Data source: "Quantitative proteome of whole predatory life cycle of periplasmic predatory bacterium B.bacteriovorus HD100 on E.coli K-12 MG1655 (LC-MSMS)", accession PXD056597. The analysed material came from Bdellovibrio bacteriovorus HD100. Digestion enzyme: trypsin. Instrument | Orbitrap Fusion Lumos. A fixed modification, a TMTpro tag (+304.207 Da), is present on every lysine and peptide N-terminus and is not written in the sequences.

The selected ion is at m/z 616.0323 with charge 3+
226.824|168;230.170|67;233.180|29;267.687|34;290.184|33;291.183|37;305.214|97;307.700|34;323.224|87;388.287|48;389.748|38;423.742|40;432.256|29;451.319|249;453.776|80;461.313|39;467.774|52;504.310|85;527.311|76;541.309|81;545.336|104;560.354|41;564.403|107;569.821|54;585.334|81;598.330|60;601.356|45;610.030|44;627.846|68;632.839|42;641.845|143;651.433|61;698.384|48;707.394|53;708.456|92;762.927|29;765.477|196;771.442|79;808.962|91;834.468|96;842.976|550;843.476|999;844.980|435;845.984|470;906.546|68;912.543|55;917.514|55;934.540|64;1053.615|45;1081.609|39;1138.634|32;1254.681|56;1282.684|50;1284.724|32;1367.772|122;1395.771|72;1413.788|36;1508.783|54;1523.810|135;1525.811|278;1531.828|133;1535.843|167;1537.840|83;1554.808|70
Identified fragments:
451.319 → y1 +K
564.403 → y2 +L
651.433 → y3 +S
708.456 → y4 +G
765.477 → y5 +G
912.543 → y6 +F
1284.724 → y10
461.313 → b1 +R
432.256 → b5 2+
934.540 → b6 +A
467.774 → b6 2+
1081.609 → b7 +F
541.309 → b7 2+
1138.634 → b8 +G
569.821 → b8 2+
598.330 → b9 2+ +G
1282.684 → b10 +S
641.845 → b10 2+
1395.771 → b11 +L
698.384 → b11 2+
585.334 → y9-H2O 2+
1367.772 → y11-H2O
545.336 → b2-NH3
423.742 → b5-NH3 2+
917.514 → b6-NH3
632.839 → b10-H2O 2+
906.546 → a6
1053.615 → a7
1254.681 → a10
610.030 → precursor-H2O 3+
305.214 → intact tag
Proposed sequence: RTPFGAFGGSLK
Confidence: firm, 99%
Modified residues: only the fixed ones; Formula: C73[13C]14H138N18[15N]4O21; Precursor error: -0.4 ppm; Explained intensity: 33%; Backbone bonds with an ion: 9 of 11; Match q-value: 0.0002; From protein: AtoB protein (atoB, Q6MQQ6); Organism: Bdellovibrio bacteriovorus; Neutral mass: 1845.075 Da; Order not shown by the fragments: P3-G5